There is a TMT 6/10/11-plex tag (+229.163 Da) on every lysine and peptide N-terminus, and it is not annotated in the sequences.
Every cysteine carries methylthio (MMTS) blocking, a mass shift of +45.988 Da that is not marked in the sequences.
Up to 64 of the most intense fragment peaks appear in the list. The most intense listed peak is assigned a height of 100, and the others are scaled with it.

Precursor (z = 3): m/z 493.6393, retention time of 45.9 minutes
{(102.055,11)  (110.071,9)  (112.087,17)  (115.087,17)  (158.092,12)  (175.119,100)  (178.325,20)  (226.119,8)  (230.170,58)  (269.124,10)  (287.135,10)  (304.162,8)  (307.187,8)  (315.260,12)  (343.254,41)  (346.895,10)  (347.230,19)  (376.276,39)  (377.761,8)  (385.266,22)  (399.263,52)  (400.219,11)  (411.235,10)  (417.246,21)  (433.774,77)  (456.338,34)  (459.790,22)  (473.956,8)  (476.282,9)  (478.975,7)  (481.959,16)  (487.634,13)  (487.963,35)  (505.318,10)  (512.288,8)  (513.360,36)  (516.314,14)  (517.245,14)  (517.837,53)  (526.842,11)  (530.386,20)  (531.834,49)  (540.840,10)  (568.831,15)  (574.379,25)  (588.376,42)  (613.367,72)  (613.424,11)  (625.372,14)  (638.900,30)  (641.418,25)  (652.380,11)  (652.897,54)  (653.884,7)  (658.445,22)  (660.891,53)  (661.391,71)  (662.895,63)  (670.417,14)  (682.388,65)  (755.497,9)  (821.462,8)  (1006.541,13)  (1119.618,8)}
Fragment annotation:
102.055: imm. E
112.087: imm. R-NH3
158.092: y1-NH3
175.119: y1
230.170: whole tag
287.135: y2-NH3
304.162: y2
307.187: y5++
315.260: a1
343.254: b1
399.263: b5++
400.219: y3-NH3
411.235: y7-NH3++
417.246: y3
433.774: b6++
456.338: b2
487.634: precursor-H2O+++
487.963: precursor-NH3+++
512.288: y9++
513.360: b3
516.314: y4
531.834: b8++
568.831: y10++
588.376: b9++
613.367: y5
613.424: a4
641.418: b4
652.897: b10++
682.388: y6
821.462: y7-NH3
1006.541: y9-NH3
1119.618: y10-NH3
Putative peptide: LLGQRS(-18.01)PVLER (90%)
Mods: dehydration on S6
Calculated mass: 1477.8932 Da
Bond coverage: 10 of 10
Precursor neutral mass: 1477.896 Da
Order taken from the database: none

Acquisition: Sample species: Mus musculus. Conditions of this sample: strain: C57BL/6J; material: quadriceps muscle; extract: TiO2 phosphopeptide enrichment (acetyl-lysine flow-through); sex: female; mixed groups: young, aged, aged + Corylin, pooled reference. Proteolytic enzyme: trypsin. What were the spectra measured on? Orbitrap Fusion Lumos.